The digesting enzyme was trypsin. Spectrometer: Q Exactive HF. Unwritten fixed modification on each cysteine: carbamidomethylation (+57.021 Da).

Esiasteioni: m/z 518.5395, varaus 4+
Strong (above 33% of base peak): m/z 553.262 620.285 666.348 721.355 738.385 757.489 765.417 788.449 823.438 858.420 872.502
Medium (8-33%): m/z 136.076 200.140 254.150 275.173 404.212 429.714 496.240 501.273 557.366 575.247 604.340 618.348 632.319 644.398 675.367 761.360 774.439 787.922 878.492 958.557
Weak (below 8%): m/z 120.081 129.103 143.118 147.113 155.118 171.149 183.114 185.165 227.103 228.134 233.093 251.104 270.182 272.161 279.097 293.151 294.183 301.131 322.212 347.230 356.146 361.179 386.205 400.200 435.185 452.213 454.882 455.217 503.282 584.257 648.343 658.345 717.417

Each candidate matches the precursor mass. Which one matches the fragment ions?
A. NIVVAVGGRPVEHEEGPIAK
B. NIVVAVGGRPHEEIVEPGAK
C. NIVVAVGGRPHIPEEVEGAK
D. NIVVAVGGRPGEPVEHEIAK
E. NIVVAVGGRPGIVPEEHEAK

C (NIVVAVGGRPHIPEEVEGAK). Matched b and y fragment ions: 5 for A, 7 for B, 12 for C, 5 for D and 5 for E.

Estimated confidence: 0.99
Ions assigned:
129.103 y1-H2O
147.113 y1
200.140 a2
228.134 b2
270.182 int. VVA
275.173 y3
356.146 int. PEE
386.205 y4-H2O
404.212 y4
429.714 y8++
455.217 int. PEEV
503.282 y5
584.257 int. PEEVE
632.319 y6
738.385 y14++
761.360 y7
787.922 y15++
823.438 y16++
858.420 y8